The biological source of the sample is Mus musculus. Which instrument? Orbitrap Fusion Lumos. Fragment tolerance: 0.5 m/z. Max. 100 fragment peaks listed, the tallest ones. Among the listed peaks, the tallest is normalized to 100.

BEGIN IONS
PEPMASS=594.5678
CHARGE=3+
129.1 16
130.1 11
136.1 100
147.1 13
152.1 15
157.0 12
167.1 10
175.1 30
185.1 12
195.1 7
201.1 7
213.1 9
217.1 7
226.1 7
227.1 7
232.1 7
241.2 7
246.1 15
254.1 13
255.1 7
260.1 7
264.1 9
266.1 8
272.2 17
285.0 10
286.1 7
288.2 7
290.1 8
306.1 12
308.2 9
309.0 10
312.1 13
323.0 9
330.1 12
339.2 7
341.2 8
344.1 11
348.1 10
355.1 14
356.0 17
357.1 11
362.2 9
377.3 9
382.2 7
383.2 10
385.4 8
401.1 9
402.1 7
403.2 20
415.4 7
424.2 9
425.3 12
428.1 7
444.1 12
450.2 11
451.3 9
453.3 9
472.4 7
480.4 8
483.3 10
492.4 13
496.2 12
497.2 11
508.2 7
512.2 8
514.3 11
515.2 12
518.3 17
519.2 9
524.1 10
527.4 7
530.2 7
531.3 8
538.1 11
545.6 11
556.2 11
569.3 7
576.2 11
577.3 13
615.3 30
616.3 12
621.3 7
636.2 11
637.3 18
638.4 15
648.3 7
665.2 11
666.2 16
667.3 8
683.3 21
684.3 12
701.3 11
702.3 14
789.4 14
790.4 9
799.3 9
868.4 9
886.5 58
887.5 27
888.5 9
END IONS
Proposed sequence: SS(+79.97)DEENGPPSSPDLDR
Estimated probability: 65%
Next best: S(+79.97)SDEENGPPSSPDLDR, probability 30%
Protein: Proline-rich AKT1 substrate 1 (Akt1s1, Q9D1F4)
Species: Mus musculus
What each peak is for the leading candidate: 175.1 [y1], 227.1 [a2], 272.2 [b3-H3PO4 or y2-H2O], 290.1 [y2], 403.2 [y3], 518.3 [y4], 530.2 [b5-H3PO4], 615.3 [y5], 616.3 [y5+i], 701.3 [b7-H3PO4], 702.3 [y6], 789.4 [y7], 886.5 [y8], 887.5 [y8+i]